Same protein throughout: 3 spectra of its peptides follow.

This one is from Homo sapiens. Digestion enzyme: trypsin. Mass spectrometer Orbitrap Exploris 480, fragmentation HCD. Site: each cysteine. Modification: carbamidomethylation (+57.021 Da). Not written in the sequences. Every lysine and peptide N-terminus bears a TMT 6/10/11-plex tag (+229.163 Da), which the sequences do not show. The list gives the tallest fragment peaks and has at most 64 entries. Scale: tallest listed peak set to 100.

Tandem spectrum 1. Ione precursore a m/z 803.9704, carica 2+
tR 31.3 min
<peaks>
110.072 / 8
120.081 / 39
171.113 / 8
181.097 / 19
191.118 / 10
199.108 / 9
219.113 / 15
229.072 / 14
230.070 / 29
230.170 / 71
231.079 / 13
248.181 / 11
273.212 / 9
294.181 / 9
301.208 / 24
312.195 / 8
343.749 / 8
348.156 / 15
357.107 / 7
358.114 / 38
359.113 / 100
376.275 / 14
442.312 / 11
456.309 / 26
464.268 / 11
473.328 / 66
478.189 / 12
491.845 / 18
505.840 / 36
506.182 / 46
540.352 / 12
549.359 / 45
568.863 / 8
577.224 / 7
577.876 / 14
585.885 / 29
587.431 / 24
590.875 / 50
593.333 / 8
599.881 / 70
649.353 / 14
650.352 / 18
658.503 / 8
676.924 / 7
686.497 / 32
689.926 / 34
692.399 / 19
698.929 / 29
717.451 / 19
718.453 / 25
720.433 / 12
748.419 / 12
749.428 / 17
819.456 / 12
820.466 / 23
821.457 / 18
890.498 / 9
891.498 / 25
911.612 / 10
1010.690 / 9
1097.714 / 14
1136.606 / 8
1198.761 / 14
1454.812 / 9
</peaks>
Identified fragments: {"120.081": "F immonium", "230.170": "tag ion", "273.212": "a1", "301.208": "b1", "376.275": "y1", "456.309": "y2-NH3", "464.268": "b2", "473.328": "y2", "649.353": "b4", "717.451": "y4", "748.419": "b5", "819.456": "b6", "890.498": "b7"}
Best candidate: AYQGVAAPFPK
Reliability: confident

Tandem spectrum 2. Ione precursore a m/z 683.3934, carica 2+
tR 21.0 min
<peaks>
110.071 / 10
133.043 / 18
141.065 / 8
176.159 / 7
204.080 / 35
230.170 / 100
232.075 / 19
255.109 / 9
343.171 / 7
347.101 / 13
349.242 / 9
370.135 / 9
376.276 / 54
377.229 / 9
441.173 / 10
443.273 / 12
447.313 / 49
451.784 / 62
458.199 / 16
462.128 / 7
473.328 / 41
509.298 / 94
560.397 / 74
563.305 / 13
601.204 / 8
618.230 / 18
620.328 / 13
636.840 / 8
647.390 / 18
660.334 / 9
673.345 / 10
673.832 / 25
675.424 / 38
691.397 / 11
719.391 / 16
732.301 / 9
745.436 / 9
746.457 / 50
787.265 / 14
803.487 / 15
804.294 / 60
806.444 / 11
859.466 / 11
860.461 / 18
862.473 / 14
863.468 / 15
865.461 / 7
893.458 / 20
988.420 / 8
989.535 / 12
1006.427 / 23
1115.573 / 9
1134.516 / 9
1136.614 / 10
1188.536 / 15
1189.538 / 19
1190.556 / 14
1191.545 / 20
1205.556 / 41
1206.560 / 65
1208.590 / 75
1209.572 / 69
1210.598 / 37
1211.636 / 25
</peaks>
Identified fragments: {"230.170": "tag ion", "349.242": "a1", "376.276": "y1", "473.328": "y2", "563.305": "b3", "620.328": "b4", "647.390": "y4", "691.397": "a5", "719.391": "b5", "746.457": "y5", "803.487": "y6", "865.461": "a7", "893.458": "b7", "989.535": "y8"}
Best candidate: FGEGVSSPK
Reliability: confident

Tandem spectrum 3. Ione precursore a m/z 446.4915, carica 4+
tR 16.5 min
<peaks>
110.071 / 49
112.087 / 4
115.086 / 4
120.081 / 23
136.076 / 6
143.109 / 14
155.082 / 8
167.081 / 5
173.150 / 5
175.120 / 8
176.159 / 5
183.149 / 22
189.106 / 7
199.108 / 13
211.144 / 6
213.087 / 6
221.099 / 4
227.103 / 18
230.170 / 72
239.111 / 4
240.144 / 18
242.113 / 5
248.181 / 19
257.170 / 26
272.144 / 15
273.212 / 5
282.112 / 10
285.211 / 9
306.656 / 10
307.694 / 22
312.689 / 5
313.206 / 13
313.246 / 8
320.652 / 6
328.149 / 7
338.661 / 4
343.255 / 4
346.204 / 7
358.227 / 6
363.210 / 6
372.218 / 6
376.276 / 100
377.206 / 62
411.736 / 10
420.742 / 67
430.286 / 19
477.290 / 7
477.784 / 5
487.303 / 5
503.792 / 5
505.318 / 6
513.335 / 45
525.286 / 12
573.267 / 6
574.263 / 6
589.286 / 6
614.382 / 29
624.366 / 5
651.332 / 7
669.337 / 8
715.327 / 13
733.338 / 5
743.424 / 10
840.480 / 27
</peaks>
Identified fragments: {"110.071": "H immonium", "155.082": "internal-GP", "183.149": "internal-PL-CO", "199.108": "internal-PE-CO", "211.144": "internal-PL", "213.087": "internal-PD", "227.103": "internal-PE", "230.170": "tag ion", "242.113": "internal-SGP", "257.170": "y2²⁺", "307.694": "y3²⁺", "328.149": "internal-PET", "363.210": "y4-H2O²⁺", "372.218": "y4²⁺", "376.276": "y1", "377.206": "b1", "411.736": "y5-H2O²⁺", "420.742": "y5²⁺", "513.335": "y2", "525.286": "b3-CH4SO", "589.286": "b3", "614.382": "y3", "669.337": "b5-CH4SO", "715.327": "b5-H2O", "733.338": "b5", "743.424": "y4", "840.480": "y5"}
Best candidate: M[+15.9949]PDSGPLPETHK
Reliability: confident

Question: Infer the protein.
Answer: Neurosecretory protein VGF (VGF, O15240).

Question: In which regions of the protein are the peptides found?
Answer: MPDSGPLPETHK (235-246), FGEGVSSPK (247-255), AYQGVAAPFPK (268-278).

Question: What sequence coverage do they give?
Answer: Residues covered: 32; residues in the protein: 615; coverage: 5%.